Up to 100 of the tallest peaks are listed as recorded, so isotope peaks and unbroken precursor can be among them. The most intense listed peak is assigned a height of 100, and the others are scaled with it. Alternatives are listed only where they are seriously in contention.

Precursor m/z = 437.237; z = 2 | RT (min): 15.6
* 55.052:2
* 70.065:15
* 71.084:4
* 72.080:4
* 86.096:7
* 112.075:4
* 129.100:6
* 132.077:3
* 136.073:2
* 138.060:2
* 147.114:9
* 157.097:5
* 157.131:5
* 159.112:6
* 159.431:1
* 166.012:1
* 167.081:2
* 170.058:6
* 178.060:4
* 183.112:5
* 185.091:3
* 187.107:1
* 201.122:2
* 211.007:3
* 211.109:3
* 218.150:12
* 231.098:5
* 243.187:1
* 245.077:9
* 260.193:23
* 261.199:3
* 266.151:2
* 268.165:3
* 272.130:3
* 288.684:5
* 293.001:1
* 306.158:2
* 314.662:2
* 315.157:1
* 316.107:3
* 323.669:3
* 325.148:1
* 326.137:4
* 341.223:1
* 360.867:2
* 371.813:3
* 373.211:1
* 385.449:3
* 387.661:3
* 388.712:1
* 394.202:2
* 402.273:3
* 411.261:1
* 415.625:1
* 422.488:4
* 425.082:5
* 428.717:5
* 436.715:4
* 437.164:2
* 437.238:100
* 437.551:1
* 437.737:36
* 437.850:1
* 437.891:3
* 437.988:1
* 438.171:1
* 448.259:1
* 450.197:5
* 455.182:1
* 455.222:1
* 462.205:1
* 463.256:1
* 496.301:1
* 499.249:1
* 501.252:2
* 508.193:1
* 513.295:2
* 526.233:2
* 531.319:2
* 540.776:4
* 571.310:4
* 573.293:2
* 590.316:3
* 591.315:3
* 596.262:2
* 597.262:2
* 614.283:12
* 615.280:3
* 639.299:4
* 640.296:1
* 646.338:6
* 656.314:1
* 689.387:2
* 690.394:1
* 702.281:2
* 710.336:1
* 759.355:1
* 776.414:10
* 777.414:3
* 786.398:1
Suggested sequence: PSVQSDIK
Reliability: firm
Chemical formula: C37H64N10O14
Explained intensity: 55%
Bonds covered: 6 of 7
Measured neutral mass: 872.459 Da
Specificity: one end was not made by the enzyme
Assigned peaks: y1 +K 147.114 | y2 +I 260.193 | y5 +QSD 590.316 | y6 +V 689.387 | y7 +S 776.414 | y7 2+ 388.712 | b2 +PS 185.091 | b5 +VQS 499.249 | b6 +D 614.283 | y5-NH3 573.293 | b2-H2O 167.081 | b3-H2O 266.151 | b4-H2O 394.202 | b6-H2O 596.262 | b7-NH3 710.336 | a2 157.097 | precursor-NH3 2+ 428.717 | precursor 2+ 437.238 | imm. P 70.065 | imm. V 72.080 | imm. L/I 86.096 | y2 iso1 261.199 | precursor 2+ iso1 437.737 | y6 iso1 690.394 | y7 iso1 777.414

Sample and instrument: The sample was prepared from Morus alba. Recorded for this sample: material: suspension culture cells; extract: total protein, phenol extraction, tryptic digest; time: 24 h. Cleavage enzyme: trypsin. MS/MS on 6550 iFunnel Q-TOF LC/MS, fragmentation by CID.